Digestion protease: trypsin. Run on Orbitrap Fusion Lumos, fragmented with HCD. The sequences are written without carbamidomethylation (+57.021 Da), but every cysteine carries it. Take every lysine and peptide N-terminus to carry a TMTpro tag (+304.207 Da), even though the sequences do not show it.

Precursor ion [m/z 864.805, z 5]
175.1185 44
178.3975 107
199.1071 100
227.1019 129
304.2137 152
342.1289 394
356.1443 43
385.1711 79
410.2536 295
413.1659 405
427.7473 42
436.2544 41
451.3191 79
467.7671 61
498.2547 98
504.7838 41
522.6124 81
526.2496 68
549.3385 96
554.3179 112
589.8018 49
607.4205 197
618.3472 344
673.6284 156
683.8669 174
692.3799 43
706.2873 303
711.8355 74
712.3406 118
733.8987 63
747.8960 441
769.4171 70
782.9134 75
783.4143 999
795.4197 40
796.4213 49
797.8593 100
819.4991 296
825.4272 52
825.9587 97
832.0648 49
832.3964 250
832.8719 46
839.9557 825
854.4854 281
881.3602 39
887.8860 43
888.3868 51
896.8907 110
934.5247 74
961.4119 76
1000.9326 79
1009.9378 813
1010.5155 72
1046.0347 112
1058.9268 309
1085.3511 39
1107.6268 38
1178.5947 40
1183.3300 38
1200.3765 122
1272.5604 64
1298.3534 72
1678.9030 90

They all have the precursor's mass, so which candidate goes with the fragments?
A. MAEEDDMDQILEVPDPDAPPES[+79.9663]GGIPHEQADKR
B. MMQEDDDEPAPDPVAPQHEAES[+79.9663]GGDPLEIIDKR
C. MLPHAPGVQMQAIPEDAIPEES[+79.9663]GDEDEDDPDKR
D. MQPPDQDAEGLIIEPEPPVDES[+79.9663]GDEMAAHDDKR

Selected: C, MLPHAPGVQMQAIPEDAIPEES[+79.9663]GDEDEDDPDKR. Tally of matched b and y ions: 4 for A, 4 for B, 29 for C and 4 for D.

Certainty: 99%
Annotated peaks: 175.1185 is y(1), 607.4205 is y(2), 304.2137 is y(2)²⁺, 819.4991 is y(4), 410.2536 is y(4)²⁺, 934.5247 is y(5), 467.7671 is y(5)²⁺, 1178.5947 is y(7), 589.8018 is y(7)²⁺, 711.8355 is y(9)²⁺, 797.8593 is y(11)²⁺, 881.3602 is y(12)²⁺, 1058.9268 is y(15)²⁺, 706.2873 is y(15)³⁺, 436.2544 is b(1), 549.3385 is b(2), 854.4854 is b(5), 427.7473 is b(5)²⁺, 504.7838 is b(7)²⁺, 1107.6268 is b(8), 554.3179 is b(8)²⁺, 618.3472 is b(9)²⁺, 683.8669 is b(10)²⁺, 747.8960 is b(11)²⁺, 783.4143 is b(12)²⁺, 1678.9030 is b(13), 839.9557 is b(13)²⁺, 1010.5155 is b(16)²⁺, 1046.0347 is b(17)²⁺, 896.8907 is y(13)-H3PO4²⁺, 961.4119 is y(14)-H3PO4²⁺, 1009.9378 is y(15)-H3PO4²⁺, 1272.5604 is y(20)-H3PO4²⁺, 199.1071 is PE-CO internal, 227.1019 is PE internal, 342.1289 is PED internal, 356.1443 is PEE internal, 413.1659 is PEDA internal, 526.2496 is PEDAI internal, 712.3406 is y(9)²⁺ iso1